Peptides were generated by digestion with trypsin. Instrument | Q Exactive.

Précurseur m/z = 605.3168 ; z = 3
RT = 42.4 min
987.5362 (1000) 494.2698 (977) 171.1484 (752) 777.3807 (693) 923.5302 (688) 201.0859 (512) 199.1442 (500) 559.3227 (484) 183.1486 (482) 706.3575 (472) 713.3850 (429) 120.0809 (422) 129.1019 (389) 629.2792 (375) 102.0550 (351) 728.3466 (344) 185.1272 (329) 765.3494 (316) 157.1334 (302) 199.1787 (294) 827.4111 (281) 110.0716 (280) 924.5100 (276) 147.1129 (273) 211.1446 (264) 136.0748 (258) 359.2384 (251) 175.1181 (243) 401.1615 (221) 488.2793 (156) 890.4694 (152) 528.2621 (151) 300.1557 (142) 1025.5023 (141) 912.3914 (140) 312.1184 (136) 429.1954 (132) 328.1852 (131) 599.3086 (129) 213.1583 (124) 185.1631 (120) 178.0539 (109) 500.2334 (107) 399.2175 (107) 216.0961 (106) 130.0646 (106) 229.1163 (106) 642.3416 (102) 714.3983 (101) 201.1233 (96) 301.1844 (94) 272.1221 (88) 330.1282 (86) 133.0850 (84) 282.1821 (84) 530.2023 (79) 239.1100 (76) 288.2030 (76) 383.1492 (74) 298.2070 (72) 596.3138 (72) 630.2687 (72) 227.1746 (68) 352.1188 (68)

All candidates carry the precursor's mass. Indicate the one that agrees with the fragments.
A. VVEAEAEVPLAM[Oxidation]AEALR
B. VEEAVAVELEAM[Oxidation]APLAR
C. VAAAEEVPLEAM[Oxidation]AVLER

Choice A, VVEAEAEVPLAM[Oxidation]AEALR. A count of matched b and y ions gives 17 for A, 9 for B and 1 for C.

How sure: 0.99
Assigned peaks:
y1	175.1181
y2	288.2030
y3	359.2384
y4	488.2793
y5	559.3227
y6	706.3575
y7	777.3807
y8	890.4694
y9	987.5362
y9 2+	494.2698
b2	199.1442
b3	328.1852
b4	399.2175
b5	528.2621
b6	599.3086
b7	728.3466
b8	827.4111
y9-CH4SO	923.5302
a2	171.1484
int(LA-CO)	157.1334
int(PL-CO)	183.1486
int(LA)	185.1272
int(EA)	201.0859
int(VE-CO)	201.1233
int(PL)	211.1446
int(VE)	229.1163
int(AEA)	272.1221
int(PLA)	282.1821
int(VEA)	300.1557
int(EAE-H2O)	312.1184
int(EAE)	330.1282
int(VEAE)	429.1954
imm(E)	102.0550